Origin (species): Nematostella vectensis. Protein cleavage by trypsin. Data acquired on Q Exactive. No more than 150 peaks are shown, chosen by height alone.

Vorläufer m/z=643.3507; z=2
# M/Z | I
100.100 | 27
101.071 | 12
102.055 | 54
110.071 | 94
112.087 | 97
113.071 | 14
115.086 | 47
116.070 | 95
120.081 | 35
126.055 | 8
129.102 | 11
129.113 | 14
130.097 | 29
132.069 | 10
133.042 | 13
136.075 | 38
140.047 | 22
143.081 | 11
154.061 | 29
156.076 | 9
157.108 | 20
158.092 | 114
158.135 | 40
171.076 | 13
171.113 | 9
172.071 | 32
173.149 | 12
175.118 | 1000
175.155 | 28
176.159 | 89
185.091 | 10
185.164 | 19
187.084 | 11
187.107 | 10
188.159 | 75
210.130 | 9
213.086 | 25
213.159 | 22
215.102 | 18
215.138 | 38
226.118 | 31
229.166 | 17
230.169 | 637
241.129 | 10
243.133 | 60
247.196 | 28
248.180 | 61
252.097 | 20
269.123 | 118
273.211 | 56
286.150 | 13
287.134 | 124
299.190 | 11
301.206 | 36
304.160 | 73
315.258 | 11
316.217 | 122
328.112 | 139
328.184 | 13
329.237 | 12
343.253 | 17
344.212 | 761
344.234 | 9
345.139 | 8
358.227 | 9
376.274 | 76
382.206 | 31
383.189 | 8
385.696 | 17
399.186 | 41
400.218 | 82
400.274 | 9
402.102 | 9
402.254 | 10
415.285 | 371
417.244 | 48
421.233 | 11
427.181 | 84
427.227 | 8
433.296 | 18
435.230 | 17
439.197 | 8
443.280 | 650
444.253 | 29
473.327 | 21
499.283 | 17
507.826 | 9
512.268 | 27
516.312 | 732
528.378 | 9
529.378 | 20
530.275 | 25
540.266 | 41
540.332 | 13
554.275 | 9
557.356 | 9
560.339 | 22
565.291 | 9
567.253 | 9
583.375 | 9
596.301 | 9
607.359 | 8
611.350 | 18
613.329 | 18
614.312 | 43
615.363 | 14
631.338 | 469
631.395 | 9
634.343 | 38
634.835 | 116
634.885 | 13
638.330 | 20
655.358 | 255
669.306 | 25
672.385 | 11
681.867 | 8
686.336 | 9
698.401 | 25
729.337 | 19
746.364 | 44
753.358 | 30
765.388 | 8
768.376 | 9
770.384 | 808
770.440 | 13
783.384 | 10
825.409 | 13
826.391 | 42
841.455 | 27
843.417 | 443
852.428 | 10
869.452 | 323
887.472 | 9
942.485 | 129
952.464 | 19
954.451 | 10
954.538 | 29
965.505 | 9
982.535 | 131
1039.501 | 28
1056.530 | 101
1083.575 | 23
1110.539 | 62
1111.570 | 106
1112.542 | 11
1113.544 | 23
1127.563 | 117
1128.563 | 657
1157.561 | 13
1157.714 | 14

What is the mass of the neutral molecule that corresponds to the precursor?
The neutral mass is 1284.687 Da, from (m/z − 1.00728) × 2.

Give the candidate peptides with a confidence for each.
[TMT6plex]-NVPDDVLER [99%]

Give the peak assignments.
102.06 [imm. E], 112.09 [imm. R-NH3], 129.11 [imm. R], 157.11 [y1-H2O], 158.09 [y1-NH3], 175.12 [y1], 185.09 [int PD-CO], 185.16 [int VL-CO], 187.11 [int DV-CO], 213.09 [int PD], 213.16 [int VL], 215.10 [int DV], 215.14 [int LE-CO], 230.17 [tag ion], 243.13 [int LE], 286.15 [y2-H2O], 287.13 [y2-NH3], 304.16 [y2], 316.22 [a1], 328.11 [int PDD], 328.18 [int DVL], 344.21 [b1], 400.22 [y3-NH3], 415.29 [a2], 417.24 [y3], 427.18 [int VPDD], 443.28 [b2], 499.28 [y4-NH3], 516.31 [y4], 540.27 [int PDDVL], 540.33 [b3], 613.33 [y5-H2O], 614.31 [y5-NH3], 631.34 [y5], 634.34 [parent-H2O²⁺], 634.84 [parent-NH3²⁺], 638.33 [b4-NH3], 655.36 [b4], 669.31 [int PDDVLE], 729.34 [y6-NH3], 746.36 [y6], 753.36 [b5-NH3], 770.38 [b5], 825.41 [y7-H2O], 826.39 [y7-NH3], 841.46 [a6], 843.42 [y7], 852.43 [b6-NH3], 869.45 [b6], 942.49 [y8], 954.54 [a7], 965.51 [b7-NH3], 982.54 [b7], 1111.57 [b8]

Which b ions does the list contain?
b1, b2, b3, b4, b5, b6, b7 and b8.